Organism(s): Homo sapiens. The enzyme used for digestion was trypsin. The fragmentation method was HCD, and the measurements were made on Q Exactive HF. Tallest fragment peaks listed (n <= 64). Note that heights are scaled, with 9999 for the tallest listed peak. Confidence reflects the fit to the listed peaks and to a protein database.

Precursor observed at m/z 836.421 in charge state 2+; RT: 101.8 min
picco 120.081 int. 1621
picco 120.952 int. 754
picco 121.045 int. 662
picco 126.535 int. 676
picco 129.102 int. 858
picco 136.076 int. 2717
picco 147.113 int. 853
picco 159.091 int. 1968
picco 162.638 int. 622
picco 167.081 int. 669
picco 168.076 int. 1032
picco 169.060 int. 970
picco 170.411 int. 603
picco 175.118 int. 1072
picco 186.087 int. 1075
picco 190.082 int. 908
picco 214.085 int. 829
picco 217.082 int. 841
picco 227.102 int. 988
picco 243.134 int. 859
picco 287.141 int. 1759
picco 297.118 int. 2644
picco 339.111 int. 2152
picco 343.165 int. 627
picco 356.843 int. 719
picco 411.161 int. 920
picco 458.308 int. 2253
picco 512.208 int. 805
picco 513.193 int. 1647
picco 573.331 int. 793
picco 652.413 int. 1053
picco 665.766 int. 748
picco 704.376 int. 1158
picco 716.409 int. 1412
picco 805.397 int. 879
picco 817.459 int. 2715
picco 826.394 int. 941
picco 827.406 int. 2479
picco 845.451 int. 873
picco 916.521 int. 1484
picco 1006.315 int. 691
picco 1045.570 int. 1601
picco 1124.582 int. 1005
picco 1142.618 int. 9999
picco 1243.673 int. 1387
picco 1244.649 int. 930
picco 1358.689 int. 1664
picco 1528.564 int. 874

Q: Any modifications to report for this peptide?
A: Negative.

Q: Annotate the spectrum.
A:
y1	175.12
y4	458.31
y5	573.33
y6	704.38
y7	817.46
y8	916.52
y9	1045.57
y10	1142.62
y11	1243.67
y12	1358.69
b2	186.09
b2-18	168.08
b2-17	169.06
b3-17	297.12
b4-18	411.16
b5-18	512.21
b5-17	513.19
parent-18(2+)	827.41
internal DT	217.08
internal PE	227.10

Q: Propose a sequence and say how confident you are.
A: QGQDTPEVLMDIGLR - 0.99

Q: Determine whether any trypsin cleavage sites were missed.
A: Zero missed sites.

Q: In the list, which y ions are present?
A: y1, y4, y5, y6, y7, y8, y9, y10, y11 and y12.

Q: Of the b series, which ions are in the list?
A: b2.

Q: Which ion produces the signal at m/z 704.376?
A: The peak at m/z 704.376 comes from y6, that is, the last 6 residues (MDIGLR), charge 1+.